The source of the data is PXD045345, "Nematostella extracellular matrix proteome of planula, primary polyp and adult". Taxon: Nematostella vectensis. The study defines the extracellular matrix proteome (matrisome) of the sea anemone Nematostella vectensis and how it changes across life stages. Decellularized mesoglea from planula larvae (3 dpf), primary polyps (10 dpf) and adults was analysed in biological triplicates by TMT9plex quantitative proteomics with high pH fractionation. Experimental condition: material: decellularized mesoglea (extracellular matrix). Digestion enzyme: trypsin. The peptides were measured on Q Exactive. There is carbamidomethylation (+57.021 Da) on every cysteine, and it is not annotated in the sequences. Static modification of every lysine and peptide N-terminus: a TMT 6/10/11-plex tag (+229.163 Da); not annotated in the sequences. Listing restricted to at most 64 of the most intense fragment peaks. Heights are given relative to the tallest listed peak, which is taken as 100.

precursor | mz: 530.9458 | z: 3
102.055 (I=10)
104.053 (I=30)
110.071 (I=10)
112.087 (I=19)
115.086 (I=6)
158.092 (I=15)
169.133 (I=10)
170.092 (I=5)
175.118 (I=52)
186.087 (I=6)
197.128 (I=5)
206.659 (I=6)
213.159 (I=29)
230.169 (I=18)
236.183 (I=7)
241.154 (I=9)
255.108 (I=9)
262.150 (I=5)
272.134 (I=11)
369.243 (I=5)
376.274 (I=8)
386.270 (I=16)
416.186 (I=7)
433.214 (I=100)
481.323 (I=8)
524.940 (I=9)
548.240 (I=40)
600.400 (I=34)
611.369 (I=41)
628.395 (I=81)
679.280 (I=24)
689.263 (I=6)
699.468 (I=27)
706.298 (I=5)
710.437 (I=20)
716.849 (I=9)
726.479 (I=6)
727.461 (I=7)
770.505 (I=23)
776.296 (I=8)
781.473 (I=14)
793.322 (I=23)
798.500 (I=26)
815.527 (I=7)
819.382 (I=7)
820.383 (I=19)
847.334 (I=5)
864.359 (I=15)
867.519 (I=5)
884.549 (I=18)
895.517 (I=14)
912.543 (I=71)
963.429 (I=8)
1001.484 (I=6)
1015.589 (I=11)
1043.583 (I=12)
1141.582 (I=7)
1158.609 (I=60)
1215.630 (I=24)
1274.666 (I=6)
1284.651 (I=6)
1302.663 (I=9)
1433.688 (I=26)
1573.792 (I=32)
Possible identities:
* RIEVANMDGSNR	0.99
PTMs: only the fixed ones
Elemental formula: C61[13C]4H112N21[15N]O22S
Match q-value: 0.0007
Neutral mass: 1589.816 Da
Matched peaks:
102.055  Imm-E
104.053  Imm-M
112.087  Imm-R-NH3
158.092  y1-NH3
175.118  y1
186.087  AN internal
230.169  cleaved tag
272.134  y2-NH3
386.270  b1
416.186  y4-NH3
433.214  y4
524.940  p-H2O+++
548.240  y5
600.400  a3
611.369  b3-NH3
628.395  b3
679.280  y6
699.468  a4
710.437  b4-NH3
727.461  b4
770.505  a5
776.296  y7-NH3
781.473  b5-NH3
793.322  y7
798.500  b5
847.334  y8-NH3
864.359  y8
884.549  a6
895.517  b6-NH3
912.543  b6
963.429  y9
1015.589  a7
1043.583  b7
1141.582  b8-NH3
1158.609  b8
1215.630  b9
1274.666  a10
1284.651  b10-H2O
1302.663  b10